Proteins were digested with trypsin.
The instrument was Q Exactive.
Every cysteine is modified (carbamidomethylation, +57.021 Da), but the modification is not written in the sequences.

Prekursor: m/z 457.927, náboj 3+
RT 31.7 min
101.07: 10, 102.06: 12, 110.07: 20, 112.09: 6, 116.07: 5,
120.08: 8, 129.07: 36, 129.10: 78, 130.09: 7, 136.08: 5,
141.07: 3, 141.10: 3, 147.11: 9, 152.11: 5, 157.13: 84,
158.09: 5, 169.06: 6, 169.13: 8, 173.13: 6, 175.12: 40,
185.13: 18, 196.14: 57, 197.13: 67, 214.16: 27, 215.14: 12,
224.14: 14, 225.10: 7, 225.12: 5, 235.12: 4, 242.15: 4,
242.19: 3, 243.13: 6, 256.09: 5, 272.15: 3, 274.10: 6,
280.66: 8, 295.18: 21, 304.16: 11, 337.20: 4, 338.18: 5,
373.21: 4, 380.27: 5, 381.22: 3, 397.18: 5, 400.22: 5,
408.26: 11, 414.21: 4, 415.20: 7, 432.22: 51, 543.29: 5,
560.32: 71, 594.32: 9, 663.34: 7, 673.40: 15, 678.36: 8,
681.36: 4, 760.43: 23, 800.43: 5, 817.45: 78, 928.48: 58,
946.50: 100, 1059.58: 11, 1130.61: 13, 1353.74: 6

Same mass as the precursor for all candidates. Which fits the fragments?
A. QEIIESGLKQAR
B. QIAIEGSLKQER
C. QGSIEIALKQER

B, that is, QIAIEGSLKQER.

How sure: confident, 99%
Identified fragments:
946.50 y8
157.13 internal IA-CO
817.45 y7
560.32 y4
928.48 y8-H2O
432.22 y3
175.12 y1
214.16 a2
760.43 y6
295.18 b3-H2O
185.13 internal IA
673.40 y5
224.14 b2-H2O
1130.61 y10
215.14 internal IE-CO
102.06 immonium E
408.26 b4-H2O
1059.58 y9
304.16 y2
101.07 a1
594.32 b6-H2O
280.66 y4^2
415.20 y3-NH3
243.13 internal IE
274.10 internal EGS
112.09 immonium R-NH3
158.09 y1-NH3
225.12 b2-NH3
543.29 y4-NH3
256.09 internal EGS-H2O
400.22 y7-H2O^2
800.43 y7-NH3
681.36 b7-H2O
242.15 b2
337.20 y5^2
414.21 y3-H2O
272.15 y4-NH3^2
242.19 internal LK